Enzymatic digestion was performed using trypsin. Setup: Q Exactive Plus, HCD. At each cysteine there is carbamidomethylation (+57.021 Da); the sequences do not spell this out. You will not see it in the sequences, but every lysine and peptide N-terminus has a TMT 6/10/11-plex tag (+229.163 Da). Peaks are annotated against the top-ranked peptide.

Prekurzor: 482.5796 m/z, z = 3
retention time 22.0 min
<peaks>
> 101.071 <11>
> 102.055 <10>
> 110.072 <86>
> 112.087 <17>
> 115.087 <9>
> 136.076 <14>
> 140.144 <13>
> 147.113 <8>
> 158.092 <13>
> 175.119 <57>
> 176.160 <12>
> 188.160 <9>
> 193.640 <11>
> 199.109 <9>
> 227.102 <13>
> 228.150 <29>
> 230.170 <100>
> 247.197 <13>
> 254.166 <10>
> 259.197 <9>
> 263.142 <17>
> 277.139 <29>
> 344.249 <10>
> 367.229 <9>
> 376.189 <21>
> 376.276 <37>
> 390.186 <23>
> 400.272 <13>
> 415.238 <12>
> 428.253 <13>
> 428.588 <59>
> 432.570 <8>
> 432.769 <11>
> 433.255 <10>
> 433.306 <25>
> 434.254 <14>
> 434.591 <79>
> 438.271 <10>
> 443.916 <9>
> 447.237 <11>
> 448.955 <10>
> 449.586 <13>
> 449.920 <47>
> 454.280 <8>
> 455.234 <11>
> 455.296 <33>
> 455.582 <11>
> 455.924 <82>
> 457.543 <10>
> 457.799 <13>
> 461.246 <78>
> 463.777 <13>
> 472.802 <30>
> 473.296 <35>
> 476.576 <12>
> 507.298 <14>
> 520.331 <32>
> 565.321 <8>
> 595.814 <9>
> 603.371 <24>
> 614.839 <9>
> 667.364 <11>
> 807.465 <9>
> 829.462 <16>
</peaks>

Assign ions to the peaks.
376.276,y1+ +K
520.331,y3+ +SG
667.364,y4+ +M[Oxidation]
447.237,y6++ +PE
193.640,b1++ +R
277.139,b2++ +S[Phospho]
390.186,b4++ +PE
603.371,y4-CH4SO+
829.462,y6-CH4SO+
415.238,y6-CH4SO++
455.296,b2-H3PO4+
228.150,b2-H3PO4++
449.920,parent-H3PO4+++
461.246,parent-CH4SO+++
476.576,parent-H2O+++
102.055,E immonium
112.087,R-NH3 immonium
230.170,whole tag

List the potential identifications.
RS[Phospho]PEM[Oxidation]SGK
Reliability: almost certain, 99%
Lower-ranked matches: none in contention

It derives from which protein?
CRK SH3-binding GNRP (Rapgef1, Q3UHC1), residues 9 to 16.